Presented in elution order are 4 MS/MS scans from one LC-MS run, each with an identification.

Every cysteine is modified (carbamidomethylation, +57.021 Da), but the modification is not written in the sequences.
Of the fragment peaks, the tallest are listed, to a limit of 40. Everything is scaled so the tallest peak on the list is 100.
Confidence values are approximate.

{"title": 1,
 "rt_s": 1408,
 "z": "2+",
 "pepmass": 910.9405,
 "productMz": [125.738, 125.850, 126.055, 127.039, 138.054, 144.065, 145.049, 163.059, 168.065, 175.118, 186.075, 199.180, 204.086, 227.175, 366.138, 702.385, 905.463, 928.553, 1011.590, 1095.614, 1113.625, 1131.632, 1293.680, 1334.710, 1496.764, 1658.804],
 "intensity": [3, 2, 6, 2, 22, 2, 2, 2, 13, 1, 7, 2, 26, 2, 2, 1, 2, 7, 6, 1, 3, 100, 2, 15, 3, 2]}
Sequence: IILN(HexNAc2Hex3)QTAR, 0.90
Backbone bonds with an ion: 2 of 7
Neutral mass: 1819.866 Da
Annotated peaks:
138.054	oxonium HexNAc fragment
144.065	oxonium HexNAc fragment
168.065	oxonium HexNAc-2H2O
175.118	y1
186.075	oxonium HexNAc-H2O
199.180	a2
204.086	oxonium HexNAc
227.175	b2
366.138	oxonium HexHexNAc
702.385	y6
928.553	Y0
1131.632	Y1
1334.710	Y2
1496.764	Y3
1658.804	Y4

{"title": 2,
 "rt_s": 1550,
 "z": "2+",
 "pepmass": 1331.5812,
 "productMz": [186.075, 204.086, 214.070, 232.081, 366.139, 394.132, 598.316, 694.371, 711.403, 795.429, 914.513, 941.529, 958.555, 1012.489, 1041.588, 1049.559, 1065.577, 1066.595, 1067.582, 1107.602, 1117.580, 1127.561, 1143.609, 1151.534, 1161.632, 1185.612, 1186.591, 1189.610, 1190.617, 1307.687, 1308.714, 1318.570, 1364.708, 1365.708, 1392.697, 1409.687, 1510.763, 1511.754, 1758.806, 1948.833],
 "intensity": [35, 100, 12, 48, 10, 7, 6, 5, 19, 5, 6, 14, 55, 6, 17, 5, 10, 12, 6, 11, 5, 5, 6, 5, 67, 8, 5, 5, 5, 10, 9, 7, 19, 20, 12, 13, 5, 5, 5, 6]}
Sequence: TPLTANITK plus an N-glycan near 1703 Da; its composition is open, taking the precursor as the M+1 isotope peak, 0.90
Neutral mass: 2661.148 Da
Annotated peaks:
186.075	oxonium HexNAc-H2O
204.086	oxonium HexNAc
366.139	oxonium HexHexNAc
598.316	b6
694.371	b7-NH3
711.403	b7
795.429	b8-NH3
958.555	Y0
1161.632	Y1
1364.708	Y2
1365.708	Y2 13C

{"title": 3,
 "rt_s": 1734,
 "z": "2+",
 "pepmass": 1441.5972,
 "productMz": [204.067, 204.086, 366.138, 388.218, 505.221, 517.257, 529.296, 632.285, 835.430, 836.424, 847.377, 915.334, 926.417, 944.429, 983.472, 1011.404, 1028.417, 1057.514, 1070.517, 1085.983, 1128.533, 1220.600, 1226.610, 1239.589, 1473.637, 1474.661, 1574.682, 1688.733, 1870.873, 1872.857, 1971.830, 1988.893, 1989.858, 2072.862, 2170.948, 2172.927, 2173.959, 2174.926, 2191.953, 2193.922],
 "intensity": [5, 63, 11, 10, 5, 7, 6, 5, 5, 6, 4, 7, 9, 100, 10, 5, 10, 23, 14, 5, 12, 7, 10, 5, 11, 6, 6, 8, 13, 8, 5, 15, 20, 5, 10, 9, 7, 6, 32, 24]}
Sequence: WN(HexNAc2Hex3)NTGCQALPSQDEGPSK picked at isotope +1, 0.90
Backbone bonds with an ion: 10 of 17
Neutral mass: 2881.180 Da (M+1 peak)
Annotated peaks:
204.086	oxonium HexNAc
366.138	oxonium HexHexNAc
388.218	y4
517.257	y5
632.285	y6
847.377	y8
915.334	b8-NH3
926.417	y9-H2O
944.429	y9
1028.417	b9-NH3
1057.514	y10
1128.533	y11
1239.589	y12-NH3
1473.637	y14
1574.682	y15
1688.733	y16
1988.893	Y0
2191.953	Y1

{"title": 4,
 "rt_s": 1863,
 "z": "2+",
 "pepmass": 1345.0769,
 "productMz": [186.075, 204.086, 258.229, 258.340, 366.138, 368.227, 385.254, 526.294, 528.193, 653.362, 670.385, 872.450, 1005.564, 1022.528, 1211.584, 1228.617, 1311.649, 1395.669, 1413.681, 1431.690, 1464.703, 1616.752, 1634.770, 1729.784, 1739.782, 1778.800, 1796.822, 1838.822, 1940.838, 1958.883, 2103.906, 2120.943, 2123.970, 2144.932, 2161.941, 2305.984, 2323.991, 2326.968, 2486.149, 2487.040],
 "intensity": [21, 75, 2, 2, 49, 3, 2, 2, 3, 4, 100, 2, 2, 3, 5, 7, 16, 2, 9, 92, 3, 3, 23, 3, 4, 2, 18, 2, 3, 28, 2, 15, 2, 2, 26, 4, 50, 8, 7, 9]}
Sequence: EN(HexNAc4Hex4)ISDPTSPLR, 0.90
Backbone bonds with an ion: 3 of 10
Neutral mass: 2688.139 Da
Annotated peaks:
186.075	oxonium HexNAc-H2O
204.086	oxonium HexNAc
366.138	oxonium HexHexNAc
368.227	y3-NH3
385.254	y3
528.193	oxonium Hex2HexNAc
653.362	y6-NH3
670.385	y6
872.450	y8
1228.617	Y0
1431.690	Y1
1634.770	Y2
1796.822	Y3
1958.883	Y4
2120.943	Y5

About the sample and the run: Sample source (organism): Homo sapiens. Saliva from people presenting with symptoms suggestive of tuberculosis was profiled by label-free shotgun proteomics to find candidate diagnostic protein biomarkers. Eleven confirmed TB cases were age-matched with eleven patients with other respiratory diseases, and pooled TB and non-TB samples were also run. Conditions of this sample: material: saliva. The protease used was trypsin. Instrument: Q Exactive, HCD.